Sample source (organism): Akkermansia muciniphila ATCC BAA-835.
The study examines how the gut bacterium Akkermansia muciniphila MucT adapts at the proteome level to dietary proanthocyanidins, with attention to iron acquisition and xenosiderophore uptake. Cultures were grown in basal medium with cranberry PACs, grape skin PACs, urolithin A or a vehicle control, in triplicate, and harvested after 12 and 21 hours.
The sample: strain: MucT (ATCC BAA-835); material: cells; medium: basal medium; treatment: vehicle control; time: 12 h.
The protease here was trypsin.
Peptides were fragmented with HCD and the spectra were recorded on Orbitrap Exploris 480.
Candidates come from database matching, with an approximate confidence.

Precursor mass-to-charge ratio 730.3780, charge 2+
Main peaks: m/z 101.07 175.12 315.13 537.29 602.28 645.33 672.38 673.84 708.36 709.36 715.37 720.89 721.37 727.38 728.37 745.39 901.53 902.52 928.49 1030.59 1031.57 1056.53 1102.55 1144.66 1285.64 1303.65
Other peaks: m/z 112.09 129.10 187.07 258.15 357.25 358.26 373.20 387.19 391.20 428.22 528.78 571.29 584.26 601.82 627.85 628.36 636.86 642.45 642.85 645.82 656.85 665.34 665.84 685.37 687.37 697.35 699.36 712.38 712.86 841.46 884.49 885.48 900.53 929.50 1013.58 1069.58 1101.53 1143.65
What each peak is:
175.12  y(1)
391.20  y(3)
745.39  y(6)
373.20  y(6)++
537.29  y(9)++
601.82  y(10)++
645.33  y(11)++
673.84  y(12)++
258.15  b(3)
387.19  b(4)
602.28  b(6)
715.37  b(7)
1069.58  b(10)
1285.64  b(12)
727.38  y(6)-H2O
728.37  y(6)-NH3
841.46  y(7)-NH3
928.49  y(8)-NH3
1056.53  y(9)-NH3
528.78  y(9)-NH3++
584.26  b(6)-H2O
697.35  b(7)-H2O
687.37  a(7)
721.37  precursor-H2O++
571.29  int PTRTD
101.07  imm. Q
112.09  imm. R-NH3
Peptide call: LGSEQSIPTRTDR [0.99]
Molecular formula: C59H102N20O23
Theoretical neutral mass: 1458.7427 Da
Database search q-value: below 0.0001
Species: Akkermansia muciniphila
Precursor neutral mass: 1458.741 Da